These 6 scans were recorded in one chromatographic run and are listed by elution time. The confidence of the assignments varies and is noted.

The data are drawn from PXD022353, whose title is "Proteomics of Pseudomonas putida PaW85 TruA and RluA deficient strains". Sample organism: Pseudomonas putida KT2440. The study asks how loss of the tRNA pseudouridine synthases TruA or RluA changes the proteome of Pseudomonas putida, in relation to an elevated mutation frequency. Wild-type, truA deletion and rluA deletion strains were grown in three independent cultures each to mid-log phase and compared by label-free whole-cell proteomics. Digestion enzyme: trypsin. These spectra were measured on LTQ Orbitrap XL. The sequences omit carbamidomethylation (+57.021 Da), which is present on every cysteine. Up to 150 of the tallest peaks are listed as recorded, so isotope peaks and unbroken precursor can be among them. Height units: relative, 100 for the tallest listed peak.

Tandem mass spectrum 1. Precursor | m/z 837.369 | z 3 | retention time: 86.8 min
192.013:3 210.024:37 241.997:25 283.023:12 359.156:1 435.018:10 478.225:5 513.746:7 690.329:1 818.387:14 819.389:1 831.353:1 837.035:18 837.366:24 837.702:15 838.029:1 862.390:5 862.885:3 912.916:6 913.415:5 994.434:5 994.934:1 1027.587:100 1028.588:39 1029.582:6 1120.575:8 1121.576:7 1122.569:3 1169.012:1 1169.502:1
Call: ATADYYTHQVSMDAHGAHQSYR isolated at M+1 (highly likely, 90%)
Ions assigned:
| m/z | ion |
|---|---|
| 690.329 | y5 |
| 818.387 | y7 |
| 478.225 | y8 2+ |
| 513.746 | y9 2+ |
| 862.390 | y15 2+ |
| 912.916 | y16 2+ |
| 994.434 | y17 2+ |
| 1169.012 | y20 2+ |
| 359.156 | b4 |
| 831.353 | p-NH3 3+ |
| 837.035 | p 3+ |
| 819.389 | y7 iso1 |
| 837.366 | p 3+ iso1 |
| 837.702 | p 3+ iso2 |
| 862.885 | y15 2+ iso1 |
| 913.415 | y16 2+ iso1 |
| 994.934 | y17 2+ iso1 |

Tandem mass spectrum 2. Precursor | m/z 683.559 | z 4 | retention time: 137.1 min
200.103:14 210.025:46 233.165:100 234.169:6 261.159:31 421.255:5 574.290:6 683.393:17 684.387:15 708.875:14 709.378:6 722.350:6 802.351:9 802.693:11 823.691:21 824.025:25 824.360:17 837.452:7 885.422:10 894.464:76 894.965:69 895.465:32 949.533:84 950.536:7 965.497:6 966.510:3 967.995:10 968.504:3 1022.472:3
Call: FLAQVAEKDAGDDEAM[Oxidation]HYDADFVR isolated at M+2 (about even, 60%); anything else (about even, 40%)
Ions assigned:
| m/z | ion |
|---|---|
| 421.255 | y3 |
| 722.350 | y6 |
| 885.422 | y7 |
| 1022.472 | y8 |
| 823.691 | y22 3+ |
| 261.159 | b2 |
| 233.165 | a2 |
| 234.169 | a2 iso1 |
| 824.025 | y22 3+ iso1 |
| 824.360 | y22 3+ iso2 |

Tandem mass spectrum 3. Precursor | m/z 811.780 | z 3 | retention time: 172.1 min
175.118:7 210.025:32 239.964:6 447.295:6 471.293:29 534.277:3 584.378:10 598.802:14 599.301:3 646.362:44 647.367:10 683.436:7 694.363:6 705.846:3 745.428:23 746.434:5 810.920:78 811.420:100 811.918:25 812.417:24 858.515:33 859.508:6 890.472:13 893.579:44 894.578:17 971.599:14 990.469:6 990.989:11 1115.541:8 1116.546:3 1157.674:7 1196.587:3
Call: APKDEHYLLEVDQPLVLPVGAK isolated at M+2 (more likely than not, 65%); APKDEHYLLEVDQPLVIPVGAK isolated at M+2 (less likely, 25%)
Ions assigned for the first candidate:
| m/z | ion |
|---|---|
| 471.293 | y5 |
| 584.378 | y6 |
| 683.436 | y7 |
| 893.579 | y9 |
| 447.295 | y9 2+ |
| 534.277 | b9 2+ |
| 1196.587 | b10 |
| 598.802 | b10 2+ |
| 705.846 | b12 2+ |
| 599.301 | b10 2+ iso1 |
| 894.578 | y9 iso1 |

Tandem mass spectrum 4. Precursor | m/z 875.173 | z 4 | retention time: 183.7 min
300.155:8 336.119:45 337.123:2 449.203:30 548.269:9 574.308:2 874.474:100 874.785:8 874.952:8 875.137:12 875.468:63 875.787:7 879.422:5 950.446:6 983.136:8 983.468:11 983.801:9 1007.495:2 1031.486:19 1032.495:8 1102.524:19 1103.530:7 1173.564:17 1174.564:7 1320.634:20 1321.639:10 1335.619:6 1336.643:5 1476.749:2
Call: DGYLVVSGSREGN[Deamidated]ATATNVEGVFAAGDVADHVYR (about even, 50%); DGYLVVSGSREGNATATNVEGVFAAGDVADHVYR isolated at M+1 (about even, 40%); anything else (less likely, 10%)
Ions assigned for the first candidate:
| m/z | ion |
|---|---|
| 574.308 | y4 |
| 1031.486 | y9 |
| 1102.524 | y10 |
| 1173.564 | y11 |
| 1320.634 | y12 |
| 336.119 | b3 |
| 449.203 | b4 |
| 548.269 | b5 |
| 1335.619 | b13 |
| 337.123 | b3 iso1 |
| 1032.495 | y9 iso1 |
| 1103.530 | y10 iso1 |
| 1174.564 | y11 iso1 |
| 1321.639 | y12 iso1 |

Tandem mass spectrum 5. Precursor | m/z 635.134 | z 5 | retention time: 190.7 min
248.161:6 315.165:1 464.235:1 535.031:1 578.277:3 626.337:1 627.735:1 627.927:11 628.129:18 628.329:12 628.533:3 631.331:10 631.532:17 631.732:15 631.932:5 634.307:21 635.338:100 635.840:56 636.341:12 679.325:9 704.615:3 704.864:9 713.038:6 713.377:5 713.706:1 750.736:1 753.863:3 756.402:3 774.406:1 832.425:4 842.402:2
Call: ELLHAIDLEHEIGRLREEIPQTNSETK isolated at M+1 (about even, 60%); anything else (about even, 40%)
Ions assigned:
| m/z | ion |
|---|---|
| 248.161 | y2 |
| 464.235 | y4 |
| 578.277 | y5 |
| 679.325 | y6 |
| 713.038 | y18 3+ |
| 756.402 | b19 3+ |
| 631.331 | p-H2O 5+ |
| 631.532 | p-NH3 5+ |
| 631.732 | p-NH3 5+ iso1 |
| 631.932 | p-NH3 5+ iso2 |
| 713.377 | y18 3+ iso1 |
| 713.706 | y18 3+ iso2 |

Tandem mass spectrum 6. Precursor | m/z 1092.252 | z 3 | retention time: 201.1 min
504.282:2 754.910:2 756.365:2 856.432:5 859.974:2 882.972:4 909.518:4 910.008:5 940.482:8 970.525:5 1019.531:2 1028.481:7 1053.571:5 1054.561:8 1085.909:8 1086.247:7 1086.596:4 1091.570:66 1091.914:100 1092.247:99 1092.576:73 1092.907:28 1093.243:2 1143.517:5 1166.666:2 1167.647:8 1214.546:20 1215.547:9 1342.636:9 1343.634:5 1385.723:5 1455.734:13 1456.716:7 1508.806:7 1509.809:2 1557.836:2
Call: LFKDHDLALLEVNPLVIKADGDLHCLDAK isolated at M+2 (highly likely, 90%)
Ions assigned:
| m/z | ion |
|---|---|
| 856.432 | y7 |
| 1028.481 | y9 |
| 1143.517 | y10 |
| 1214.546 | y11 |
| 1342.636 | y12 |
| 1455.734 | y13 |
| 882.972 | y16 2+ |
| 504.282 | b4 |
| 756.365 | b6 |
| 940.482 | b8 |
| 1053.571 | b9 |
| 1166.666 | b10 |
| 1508.806 | b13 |
| 754.910 | b13 2+ |
| 859.974 | b15 2+ |
| 909.518 | b16 2+ |
| 1085.909 | p-NH3 3+ |
| 1086.247 | p-NH3 3+ iso1 |
| 1215.547 | y11 iso1 |
| 1343.634 | y12 iso1 |
| 1509.809 | b13 iso1 |